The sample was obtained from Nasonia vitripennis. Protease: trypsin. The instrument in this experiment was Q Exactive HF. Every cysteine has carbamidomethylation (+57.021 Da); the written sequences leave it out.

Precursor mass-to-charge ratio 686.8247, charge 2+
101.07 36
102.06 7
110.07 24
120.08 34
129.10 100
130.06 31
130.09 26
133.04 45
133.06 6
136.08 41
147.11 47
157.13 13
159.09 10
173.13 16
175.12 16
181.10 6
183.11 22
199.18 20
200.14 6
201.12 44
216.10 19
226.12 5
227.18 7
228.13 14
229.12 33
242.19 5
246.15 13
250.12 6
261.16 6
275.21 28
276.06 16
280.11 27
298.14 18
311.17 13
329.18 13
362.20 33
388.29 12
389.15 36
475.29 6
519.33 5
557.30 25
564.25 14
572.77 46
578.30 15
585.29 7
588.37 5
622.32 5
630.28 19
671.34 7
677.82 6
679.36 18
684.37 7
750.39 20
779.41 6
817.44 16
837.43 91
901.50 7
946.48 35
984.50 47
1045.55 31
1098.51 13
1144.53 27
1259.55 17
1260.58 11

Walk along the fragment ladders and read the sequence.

The neutral mass is 1371.635 Da for the 2+ precursor at m/z 686.8247.

y ladder as read from the C-terminus, with water plus a proton (19.018) as the base:
y1 147.11: +128.09 = K
y2 275.21: +128.10 = K
y3 388.29: +113.08 = L/I
y4 519.33: +131.04 = M
y5 679.36: +160.03 = C(+57.02)
y6 750.39: +71.03 = A
y7 837.43: +87.04 = S
y8 984.50: +147.07 = F
y9 1144.53: +160.03 = C(+57.02)
y10 1259.55: +115.02 = D
From the final y ion to the whole peptide (MH+): 113.09 = L/I

The b series is read from the N-terminus and starts from a proton (1.007):
b2 229.12: +228.11 = a gap that may be D + L/I, or E + V, or M + P (this step gives no order)
b3 389.15: +160.03 = C(+57.02)

The assignment is LDCFSACMLKK, and calculation gives its mass as 1371.635 Da. The ladders do not distinguish L from I.

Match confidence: 0.99
Fragment assignments: imm. F 120.08; y1-H2O 129.10; y1-NH3 130.09; imm. C(cam) 133.04; y1 147.11; a2 201.12; b2 229.12; int(LK) 242.19; y2 275.21; int(DC) 276.06; y3 388.29; b3 389.15; y4 519.33; y9-NH3^2 564.25; y9^2 572.77; y10^2 630.28; parent-H2O^2 677.82; y5 679.36; y6 750.39; y7 837.43; y8 984.50; y9 1144.53; y10 1259.55
Likely also present: LSQVENDLITNK (2+), giving y2 261.16; b3 329.18; y3 362.20; y4 475.29; y5 588.37; y7 817.44; y8 946.48; y9 1045.55